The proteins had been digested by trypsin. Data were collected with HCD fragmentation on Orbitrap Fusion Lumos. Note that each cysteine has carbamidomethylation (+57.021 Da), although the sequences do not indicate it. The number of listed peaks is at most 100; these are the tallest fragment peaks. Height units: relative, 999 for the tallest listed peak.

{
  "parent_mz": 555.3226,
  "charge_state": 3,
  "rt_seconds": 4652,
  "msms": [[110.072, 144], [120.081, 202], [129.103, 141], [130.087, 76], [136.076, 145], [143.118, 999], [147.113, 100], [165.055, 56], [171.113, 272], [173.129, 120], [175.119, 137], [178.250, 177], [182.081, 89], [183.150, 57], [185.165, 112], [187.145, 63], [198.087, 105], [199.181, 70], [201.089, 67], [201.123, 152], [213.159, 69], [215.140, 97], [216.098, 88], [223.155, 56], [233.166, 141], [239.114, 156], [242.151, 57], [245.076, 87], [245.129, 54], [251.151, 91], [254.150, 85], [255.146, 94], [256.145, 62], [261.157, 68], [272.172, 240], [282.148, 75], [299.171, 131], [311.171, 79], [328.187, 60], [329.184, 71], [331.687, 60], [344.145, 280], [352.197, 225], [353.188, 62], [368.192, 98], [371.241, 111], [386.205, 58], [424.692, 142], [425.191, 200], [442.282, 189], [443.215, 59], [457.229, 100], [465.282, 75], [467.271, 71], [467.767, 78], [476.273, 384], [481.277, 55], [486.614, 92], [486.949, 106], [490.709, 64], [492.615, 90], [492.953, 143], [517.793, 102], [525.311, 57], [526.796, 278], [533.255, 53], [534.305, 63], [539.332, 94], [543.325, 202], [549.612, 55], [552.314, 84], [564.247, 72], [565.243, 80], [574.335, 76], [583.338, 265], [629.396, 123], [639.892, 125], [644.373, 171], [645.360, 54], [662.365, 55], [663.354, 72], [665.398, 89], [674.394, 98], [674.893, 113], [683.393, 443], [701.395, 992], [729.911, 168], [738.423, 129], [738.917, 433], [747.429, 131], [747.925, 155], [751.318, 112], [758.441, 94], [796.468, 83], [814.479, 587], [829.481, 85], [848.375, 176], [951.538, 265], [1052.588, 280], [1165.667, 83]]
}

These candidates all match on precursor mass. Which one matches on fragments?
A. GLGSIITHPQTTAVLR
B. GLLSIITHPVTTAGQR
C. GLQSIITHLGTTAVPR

C = GLQSIITHLGTTAVPR. Matches among the b and y ions: 3 for A, 3 for B and 19 for C.

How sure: confident
Marked peaks:
- imm(H), 110.072
- a2, 143.118
- b2, 171.113
- SI-CO internal, 173.129
- y1, 175.119
- IT-CO internal, 187.145
- QS-H2O internal, 198.087
- SI internal, 201.123
- IT internal, 215.140
- QS internal, 216.098
- HL-CO internal, 223.155
- TH internal, 239.114
- LQ internal, 242.151
- HL internal, 251.151
- y2-NH3, 255.146
- y2, 272.172
- b3-NH3, 282.148
- b3, 299.171
- LQS-H2O internal, 311.171
- LQS internal, 329.184
- ITH internal, 352.197
- b4-H2O, 368.192
- y3, 371.241
- b4, 386.205
- y4, 442.282
- IITH internal, 465.282
- y9-H2O++, 467.271
- y9++, 476.273
- b5-H2O, 481.277
- y10-H2O++, 517.793
- y5-H2O, 525.311
- y10++, 526.796
- y5, 543.325
- b11-H2O++, 552.314
- y11-H2O++, 574.335
- y11++, 583.338
- y6, 644.373
- y13-H2O++, 674.394
- y13-H2O++ isotope, 674.893
- y13++, 683.393
- y7, 701.395
- y14-H2O++, 738.423
- y14-NH3++, 738.917
- y14++, 747.429
- y14++ isotope, 747.925
- y8-H2O, 796.468
- y8, 814.479
- y9, 951.538
- y10, 1052.588
- y11, 1165.667